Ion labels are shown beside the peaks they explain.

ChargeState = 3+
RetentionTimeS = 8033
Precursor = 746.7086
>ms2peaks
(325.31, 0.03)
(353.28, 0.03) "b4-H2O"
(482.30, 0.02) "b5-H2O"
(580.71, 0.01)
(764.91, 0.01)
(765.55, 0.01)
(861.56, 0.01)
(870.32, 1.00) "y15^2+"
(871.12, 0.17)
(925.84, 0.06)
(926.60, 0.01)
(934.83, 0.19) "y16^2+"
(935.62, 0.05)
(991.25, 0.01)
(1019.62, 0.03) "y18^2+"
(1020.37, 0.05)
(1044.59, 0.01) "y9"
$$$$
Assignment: EAGLEPLANWIWDMGHGTIK, probability 90%
Modified residues: none; Molecular formula: C102H152N26O29S; Precursor error: +4.5 ppm; Matched intensity: 75%; Bond coverage: 4 of 19; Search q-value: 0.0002; Source protein: RNA-binding transcriptional accessory protein (B9G79_13785, A0A1Z3NAR8); Taxon: Bdellovibrio bacteriovorus; Order not shown by the fragments: E1-A2, G3-L4, P6-I11, W12-K20

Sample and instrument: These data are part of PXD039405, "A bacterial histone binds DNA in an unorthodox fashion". The study tests whether the histone-fold protein Bd0055 is an abundant chromatin component in the predatory bacterium Bdellovibrio bacteriovorus. Label-free proteomics was done on whole cell extracts of attack-phase cells and on sucrose-gradient fractions (soluble top fraction versus nucleoid fraction) to measure protein abundance and nucleoid enrichment. This deposit holds whole cell extract runs and top-fraction runs, each in duplicate. Experimental condition: organism: Bdellovibrio bacteriovorus; material: cells; extract: sucrose gradient top fraction (soluble cytosolic proteins); method: LTQ Orbitrap Velos, CID, 120 min stepped gradient. Digestion of the proteins employed trypsin. The data were collected using CID fragmentation. Fragment masses are of low resolution, good to about 0.5 m/z.